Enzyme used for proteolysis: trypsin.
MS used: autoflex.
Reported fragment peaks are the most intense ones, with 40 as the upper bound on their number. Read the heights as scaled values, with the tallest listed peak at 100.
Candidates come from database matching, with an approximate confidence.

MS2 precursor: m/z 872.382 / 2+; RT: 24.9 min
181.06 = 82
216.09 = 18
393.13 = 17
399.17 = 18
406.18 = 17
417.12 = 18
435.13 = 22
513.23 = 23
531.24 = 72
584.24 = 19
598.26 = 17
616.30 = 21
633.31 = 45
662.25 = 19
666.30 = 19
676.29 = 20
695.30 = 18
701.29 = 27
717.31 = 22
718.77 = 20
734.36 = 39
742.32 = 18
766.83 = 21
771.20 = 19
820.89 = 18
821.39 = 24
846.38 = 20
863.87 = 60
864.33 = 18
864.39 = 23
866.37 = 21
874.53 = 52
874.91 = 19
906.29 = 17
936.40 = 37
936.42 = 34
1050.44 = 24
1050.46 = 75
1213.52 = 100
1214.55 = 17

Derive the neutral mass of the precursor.
1742.749 Da, calculated as (m/z − 1.00728) × 2.

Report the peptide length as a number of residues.
It contains 15 residues.

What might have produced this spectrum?
SQTDVYNDSTNLAC(+57.02)R
Est. probability: 99%
Could also be: nothing close

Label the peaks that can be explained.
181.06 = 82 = ?
216.09 = 18 = b2
393.13 = 17 = ?
399.17 = 18 = ?
406.18 = 17 = y3
417.12 = 18 = ?
435.13 = 22 = ?
513.23 = 23 = b5-H2O
531.24 = 72 = b5
584.24 = 19 = ?
598.26 = 17 = y10-H2O++
616.30 = 21 = ?
633.31 = 45 = y5
662.25 = 19 = ?
666.30 = 19 = ?
676.29 = 20 = b6-H2O
695.30 = 18 = ?
701.29 = 27 = ?
717.31 = 22 = ?
718.77 = 20 = ?
734.36 = 39 = y6
742.32 = 18 = ?
766.83 = 21 = ?
771.20 = 19 = ?
820.89 = 18 = ?
821.39 = 24 = y7
846.38 = 20 = ?
863.87 = 60 = prec-NH3++
864.33 = 18 = ?
864.39 = 23 = ?
866.37 = 21 = ?
874.53 = 52 = ?
874.91 = 19 = ?
906.29 = 17 = ?
936.40 = 37 = ?
936.42 = 34 = y8
1050.44 = 24 = ?
1050.46 = 75 = y9
1213.52 = 100 = y10
1214.55 = 17 = ?